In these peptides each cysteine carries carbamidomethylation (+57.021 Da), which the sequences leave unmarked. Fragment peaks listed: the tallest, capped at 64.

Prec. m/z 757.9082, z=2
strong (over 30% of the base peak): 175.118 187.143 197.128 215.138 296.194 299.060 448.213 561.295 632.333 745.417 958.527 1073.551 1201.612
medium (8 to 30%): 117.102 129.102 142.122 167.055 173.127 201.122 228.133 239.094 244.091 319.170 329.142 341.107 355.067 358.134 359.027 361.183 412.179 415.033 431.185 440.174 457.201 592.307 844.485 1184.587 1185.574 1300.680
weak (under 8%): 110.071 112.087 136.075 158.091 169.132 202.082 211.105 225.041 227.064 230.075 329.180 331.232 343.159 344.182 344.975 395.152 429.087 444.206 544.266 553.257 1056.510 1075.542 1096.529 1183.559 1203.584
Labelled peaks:
  175.118 y1 +R
  361.183 y3 +GE
  448.213 y4 +S
  561.295 y5 +I
  632.333 y6 +A
  745.417 y7 +L
  844.485 y8 +V
  958.527 y9 +N
  1073.551 y10 +D
  1201.612 y11 +Q
  1300.680 y12 +V
  215.138 b2 +IT
  158.091 y1-NH3
  431.185 y4-NH3
  544.266 y5-NH3
  1184.587 y11-NH3
  592.307 y11-H2O++
  197.128 b2-H2O
  296.194 b3-H2O
  187.143 a2
  173.127 TV-CO internal
  201.122 TV internal
  202.082 DN-CO internal
  228.133 VQ internal
  230.075 DN internal
  244.091 QD internal
  329.142 DNV internal
  329.180 TVQ internal
  343.159 VQD internal
  358.134 QDN internal
  444.206 TVQD internal
  457.201 VQDN internal
  112.087 imm. R-NH3
Match: ITVQDNVLAISGER, 0.99
Mods: none | Explained intensity: 74% | Bonds covered: 11 of 13 | Protein match: Heat shock protein, Hsp20 family (NITMOv2_3932, A0A0K2GI74) | Neutral mass: 1513.802 Da | Order not fixed by the main ion series: I1-T2, G12-E13

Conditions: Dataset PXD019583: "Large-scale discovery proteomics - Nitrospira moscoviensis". The biological source of the sample is Nitrospira moscoviensis. The sample: run type: fraction series; strain: M-1; genome: NZ_CP011801.1; material: cells; medium: NOB mineral salts medium with nitrite; setting: membrane bioreactor, steady state; extract: soluble protein fraction, high pH reversed-phase fractionated; fraction: high pH fraction 4. The digest was prepared with trypsin. Analysis was carried out on Q Exactive.